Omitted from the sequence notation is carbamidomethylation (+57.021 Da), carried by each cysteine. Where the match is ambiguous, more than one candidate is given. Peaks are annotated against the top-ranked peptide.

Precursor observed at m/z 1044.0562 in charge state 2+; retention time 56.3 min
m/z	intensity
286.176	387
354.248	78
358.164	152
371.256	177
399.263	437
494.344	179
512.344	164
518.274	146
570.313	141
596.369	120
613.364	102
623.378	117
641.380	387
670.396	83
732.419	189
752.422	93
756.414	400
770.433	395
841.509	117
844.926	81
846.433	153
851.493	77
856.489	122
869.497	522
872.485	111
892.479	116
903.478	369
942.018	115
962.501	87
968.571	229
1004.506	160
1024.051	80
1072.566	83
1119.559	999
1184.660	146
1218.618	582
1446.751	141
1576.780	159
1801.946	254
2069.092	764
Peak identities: 286.176 (b3), 399.263 (b4), 512.344 (b5), 518.274 (y4), 613.364 (y5-H2O), 623.378 (b6-H2O), 641.380 (b6), 732.419 (y6), 756.414 (b7), 844.926 (y15^2+), 851.493 (b8-H2O), 869.497 (b8), 892.479 (y16-H2O^2+), 903.478 (y8), 942.018 (y17-H2O^2+), 968.571 (b9), 1004.506 (y9), 1119.559 (y10), 1184.660 (b11), 1218.618 (y11), 1446.751 (y13), 1801.946 (y16)
Ranking:
- SVVIIEDIVDTGNTIEELK (99%)
Mods: none; Molecular formula: C91H155N21O34; Calculated monoisotopic mass: 2086.1045 Da; Cleavages seen: 11 of 18; Protein match: Hypoxanthine phosphoribosyltransferase (SAMN05444388_103412, A0A1M5LD01); Location: 95-113; Protein's organism: Flavobacterium johnsoniae; Measured neutral mass: 2086.098 Da; Order not shown by the fragments: S1-V3, G12-N13, T14-I15, E16-K19

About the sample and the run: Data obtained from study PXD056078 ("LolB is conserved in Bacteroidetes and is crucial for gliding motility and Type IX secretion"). Sample source (organism): Flavobacterium johnsoniae. For digestion, trypsin was used. Instrument of acquisition: timsTOF Pro.